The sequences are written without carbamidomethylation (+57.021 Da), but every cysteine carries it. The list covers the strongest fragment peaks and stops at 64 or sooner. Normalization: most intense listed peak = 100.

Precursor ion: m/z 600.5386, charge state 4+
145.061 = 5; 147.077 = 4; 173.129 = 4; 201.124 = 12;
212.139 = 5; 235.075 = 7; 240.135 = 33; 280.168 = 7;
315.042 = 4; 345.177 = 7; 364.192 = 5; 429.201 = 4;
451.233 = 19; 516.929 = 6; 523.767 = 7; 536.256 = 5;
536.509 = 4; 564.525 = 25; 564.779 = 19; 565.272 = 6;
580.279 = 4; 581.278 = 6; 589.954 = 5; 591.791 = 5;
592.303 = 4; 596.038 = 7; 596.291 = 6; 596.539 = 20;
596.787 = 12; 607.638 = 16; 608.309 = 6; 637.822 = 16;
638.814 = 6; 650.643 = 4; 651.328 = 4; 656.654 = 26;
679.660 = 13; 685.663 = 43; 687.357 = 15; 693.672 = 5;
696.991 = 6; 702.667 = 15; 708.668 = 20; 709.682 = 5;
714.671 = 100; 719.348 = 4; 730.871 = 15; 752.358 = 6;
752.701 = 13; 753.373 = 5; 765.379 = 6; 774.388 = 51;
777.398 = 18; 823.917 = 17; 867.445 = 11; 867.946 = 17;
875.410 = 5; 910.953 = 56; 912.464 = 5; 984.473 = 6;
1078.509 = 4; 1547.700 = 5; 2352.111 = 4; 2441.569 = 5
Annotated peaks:
280.168: y4^2
523.767: y8^2
581.278: y9^2 +D
637.822: y10^2 +L
687.357: y11^2 +V
730.871: y12^2 +S
774.388: y13^2 +S
823.917: y14^2 +V
867.445: y15^2 +S
910.953: y16^2 +S
607.638: y16^3
984.473: y17^2 +M[Oxidation]
656.654: y17^3
685.663: y18^3 +S
714.671: y19^3 +S
536.256: y19^4
752.358: y20^3 +I
564.525: y20^4
145.061: b2 +GS
345.177: b4 +IS
765.379: y13-H2O^2
240.135: b3-H2O
875.410: b10-CH4SO
596.038: precursor-H2O^4
596.291: precursor-NH3^4
173.129: internal-SI-CO
201.124: internal-SI
235.075: internal-SM[Oxidation]
536.509: y19^4 M+1
564.779: y20^4 M+1
867.946: y15^2 M+1
Candidate peptides:
1) GSISSM[Oxidation]SSVSSVLDEKDDDRIR (confident, 99%)
Molecular formula: C95H163N29O41S
From protein: Rabenosyn-5 (RBSN, Q9H1K0)
Order not fixed by the main ion series: G1-S2, E15-D18, D19-R22

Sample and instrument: This one is from Homo sapiens. Proteins were digested with trypsin. The spectra were recorded with HCD fragmentation.